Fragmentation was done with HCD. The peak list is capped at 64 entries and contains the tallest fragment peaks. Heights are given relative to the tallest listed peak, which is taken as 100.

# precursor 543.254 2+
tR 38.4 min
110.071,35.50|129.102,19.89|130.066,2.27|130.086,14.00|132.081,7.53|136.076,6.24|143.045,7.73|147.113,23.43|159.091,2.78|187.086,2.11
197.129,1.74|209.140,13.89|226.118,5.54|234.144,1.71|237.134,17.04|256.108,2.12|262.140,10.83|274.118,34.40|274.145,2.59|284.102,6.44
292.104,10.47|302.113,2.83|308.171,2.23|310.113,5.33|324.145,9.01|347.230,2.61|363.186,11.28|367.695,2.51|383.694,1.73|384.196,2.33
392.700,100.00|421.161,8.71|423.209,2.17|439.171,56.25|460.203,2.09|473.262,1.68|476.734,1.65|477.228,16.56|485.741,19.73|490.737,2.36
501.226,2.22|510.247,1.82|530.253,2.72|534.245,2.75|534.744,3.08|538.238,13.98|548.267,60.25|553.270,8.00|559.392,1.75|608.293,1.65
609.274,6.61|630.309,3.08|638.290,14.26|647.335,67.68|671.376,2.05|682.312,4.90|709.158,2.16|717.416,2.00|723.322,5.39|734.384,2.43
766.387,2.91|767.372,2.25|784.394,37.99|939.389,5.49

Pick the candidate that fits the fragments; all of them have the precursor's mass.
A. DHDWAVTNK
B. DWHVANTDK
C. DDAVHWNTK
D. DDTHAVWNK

Option B.

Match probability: 99%
Fragment matches: y7^2 = 392.700 | y6 = 647.335 | y5 = 548.267 | b3 = 439.171 | y7 = 784.394 | immonium H = 110.071 | a2 = 274.118 | y1 = 147.113 | y1-H2O = 129.102 | y8^2 = 485.741 | internal HV = 237.134 | y4 = 477.228 | y1-NH3 = 130.086 | b4 = 538.238 | internal HV-CO = 209.140 | y3 = 363.186 | y2 = 262.140 | internal WH = 324.145 | b3-H2O = 421.161 | b5 = 609.274 | b2-H2O = 284.102 | b8 = 939.389 | b6 = 723.322 | precursor-NH3^2 = 534.744 | y6-NH3 = 630.309 | y7-H2O = 766.387 | b2 = 302.113 | immonium W = 159.091 | precursor-H2O^2 = 534.245 | y5-H2O = 530.253 | y7-NH3 = 767.372 | internal HVA = 308.171 | y4-NH3 = 460.203 | a4 = 510.247 | y7-H2O^2 = 383.694 | y8-H2O^2 = 476.734